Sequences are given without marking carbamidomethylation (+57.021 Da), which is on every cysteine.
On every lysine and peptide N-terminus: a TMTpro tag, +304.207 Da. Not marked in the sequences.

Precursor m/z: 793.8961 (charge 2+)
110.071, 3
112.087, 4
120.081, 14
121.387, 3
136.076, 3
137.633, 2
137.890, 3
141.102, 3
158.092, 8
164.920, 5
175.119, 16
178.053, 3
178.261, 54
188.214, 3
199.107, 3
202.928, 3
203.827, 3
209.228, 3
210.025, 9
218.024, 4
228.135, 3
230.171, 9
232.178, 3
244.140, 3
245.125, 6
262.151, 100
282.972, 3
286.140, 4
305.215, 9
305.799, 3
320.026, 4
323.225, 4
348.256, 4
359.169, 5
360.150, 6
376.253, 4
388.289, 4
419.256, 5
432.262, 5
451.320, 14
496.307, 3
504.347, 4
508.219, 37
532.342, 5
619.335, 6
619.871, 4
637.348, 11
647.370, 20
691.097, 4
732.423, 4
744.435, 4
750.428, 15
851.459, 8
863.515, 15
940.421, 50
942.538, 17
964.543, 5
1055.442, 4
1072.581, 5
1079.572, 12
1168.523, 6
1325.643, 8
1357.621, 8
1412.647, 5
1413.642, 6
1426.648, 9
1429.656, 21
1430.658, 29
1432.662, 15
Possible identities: {"NLDFGIDMDSR": "almost certain, 99%"}
Modified residues: only the fixed ones | Calculated mass: 1585.7731 Da | Mass error: +2.9 ppm | Share of listed intensity explained: 49% | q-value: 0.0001 | From protein: ATP-binding cassette sub-family F member 1 (Abcf1, Q6P542) | Taxon: Mus musculus | Neutral mass: 1585.778 Da
Peak labels: {"262.151": "y(2)", "940.421": "y(8)", "508.219": "y(4)", "647.370": "b(3)", "175.119": "y(1)", "120.081": "imm. F", "1079.572": "b(7)", "305.215": "cleaved tag", "851.459": "b(5)", "158.092": "y(1)-NH3", "1325.643": "b(9)", "245.125": "y(2)-NH3", "1168.523": "y(10)", "360.150": "y(3)-NH3", "359.169": "y(3)-H2O", "532.342": "b(2)", "419.256": "b(1)", "964.543": "b(6)", "1055.442": "y(9)", "112.087": "imm. R-NH3", "504.347": "a(2)", "286.140": "internal GID", "244.140": "y(2)-H2O"}

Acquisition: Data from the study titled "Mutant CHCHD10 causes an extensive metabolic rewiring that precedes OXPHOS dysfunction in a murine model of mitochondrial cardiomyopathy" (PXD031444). Biological source: Mus musculus. Proteolysis: trypsin. These are HCD spectra acquired on Orbitrap Fusion Lumos.